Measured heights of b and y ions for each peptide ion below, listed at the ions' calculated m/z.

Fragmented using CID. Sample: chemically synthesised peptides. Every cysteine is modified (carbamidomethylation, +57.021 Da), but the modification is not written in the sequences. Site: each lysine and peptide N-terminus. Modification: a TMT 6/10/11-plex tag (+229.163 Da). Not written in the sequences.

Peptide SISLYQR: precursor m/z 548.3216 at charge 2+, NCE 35
175.119 220 [y1]
303.178 60 [y2]
317.202 210 [b1]
430.286 190 [b2]
466.241 70 [y3]
517.318 340 [b3]
579.325 80 [y4]
630.402 1000 [b4]
666.357 320 [y5]
779.441 280 [y6]
793.466 820 [b5]
921.524 600 [b6]

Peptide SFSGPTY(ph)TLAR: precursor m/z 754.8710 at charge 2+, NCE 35
246.156 80 [y2]
317.202 360 [b1]
359.240 80 [y3]
451.213 20 [y7^2+]
460.288 100 [y4]
464.271 550 [b2]
479.723 10 [y8^2+]
523.239 150 [y9^2+]
551.303 710 [b3]
608.324 440 [b4]
703.317 90 [y5]
804.365 50 [y6]
806.425 170 [b6]
901.418 490 [y7]
958.439 1000 [y8]
1045.471 710 [y9]
1049.454 120 [b7]
1150.502 140 [b8]
1192.540 440 [y10]
1263.586 240 [b9]
1334.623 520 [b10]

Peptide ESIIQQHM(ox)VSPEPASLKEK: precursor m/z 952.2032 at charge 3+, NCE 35
376.276 428 [y1]
531.850 143 [y5^2+]
533.298 286 [b7^2+]
559.329 286 [b3]
606.816 428 [b8^2+]
615.895 1000 [y7^2+]
656.350 428 [b9^2+]
672.413 143 [b4]
699.866 428 [b10^2+]
728.942 714 [y9^2+]
772.458 286 [y10^2+]
800.472 286 [b5]
812.914 428 [b12^2+]
821.993 286 [y11^2+]
861.440 428 [b13^2+]
862.576 143 [y3]
895.510 428 [y12^2+]
896.959 428 [b14^2+]
928.530 714 [b6]
940.475 286 [b15^2+]
1062.692 143 [y5]
1065.589 286 [b7]
1148.640 143 [y16^2+]
1230.782 571 [y7]
1240.167 143 [b18^2+]
1398.725 143 [b10]
1456.878 571 [y9]
1543.910 286 [y10]

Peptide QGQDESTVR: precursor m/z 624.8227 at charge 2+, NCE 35
175.119 10 [y1]
274.187 30 [y2]
358.229 120 [b1]
375.235 20 [y3]
415.250 40 [b2]
417.701 10 [y7^2+]
462.267 300 [y4]
543.309 70 [b3]
591.310 860 [y5]
658.336 1000 [b4]
706.337 60 [y6]
787.378 310 [b5]
834.395 10 [y7]
874.410 70 [b6]
891.417 260 [y8]
975.458 170 [b7]
1074.526 420 [b8]

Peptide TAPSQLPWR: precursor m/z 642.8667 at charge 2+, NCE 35
331.218 340 [b1]
402.255 460 [b2]
442.243 100 [y7^2+]
458.251 240 [y3]
499.308 10 [b3]
571.335 80 [y4]
586.340 60 [b4]
699.394 40 [y5]
714.398 540 [b5]
786.426 60 [y6]
827.482 890 [b6]
883.478 1000 [y7]
924.535 20 [b7]
954.516 500 [y8]
1110.615 170 [b8]

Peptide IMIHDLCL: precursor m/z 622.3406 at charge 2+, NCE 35
292.133 170 [y2]
343.254 20 [b1]
362.723 70 [b4^2+]
405.217 30 [y3]
420.236 830 [b5^2+]
474.295 60 [b2]
476.778 520 [b6^2+]
520.244 20 [y4]
556.793 1000 [b7^2+]
587.379 170 [b3]
657.302 70 [y5]
724.438 170 [b4]
770.387 10 [y6]
839.465 210 [b5]
901.427 20 [y7]
952.549 350 [b6]

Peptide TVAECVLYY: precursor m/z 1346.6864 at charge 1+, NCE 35
430.286 40 [b2]
501.323 50 [b3]
630.366 130 [b4]
790.397 290 [b5]
889.465 520 [b6]
1002.549 1000 [b7]
1165.612 910 [b8]

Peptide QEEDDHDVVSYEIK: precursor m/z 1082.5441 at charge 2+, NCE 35
358.229 50 [b1]
376.276 160 [y1]
487.271 110 [b2]
489.360 170 [y2]
549.730 50 [b7^2+]
599.265 80 [b8^2+]
616.314 90 [b3]
618.402 120 [y3]
648.799 40 [b9^2+]
692.315 20 [b10^2+]
717.377 10 [y10^2+]
731.341 490 [b4]
773.847 10 [b11^2+]
774.891 20 [y11^2+]
781.466 110 [y4]
838.368 90 [b12^2+]
846.368 1000 [b5]
868.498 440 [y5]
894.910 40 [b13^2+]
903.933 30 [y13^2+]
967.566 280 [y6]
983.427 110 [b6]
1066.635 300 [y7]
1098.454 430 [b7]
1181.661 140 [y8]
1197.522 190 [b8]
1296.591 260 [b9]
1318.720 690 [y9]
1383.623 20 [b10]
1433.747 330 [y10]
1546.686 40 [b11]
1548.774 60 [y11]
1675.729 120 [b12]
1677.817 70 [y12]
1788.812 110 [b13]
1806.859 40 [y13]

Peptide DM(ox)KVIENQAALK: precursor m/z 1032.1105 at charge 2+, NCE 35
376.276 286 [y1]
489.360 143 [y2]
860.016 1000 [y11^2+]
873.536 286 [y6]
1002.578 143 [y7]
1190.686 143 [b6]
1687.945 143 [b11]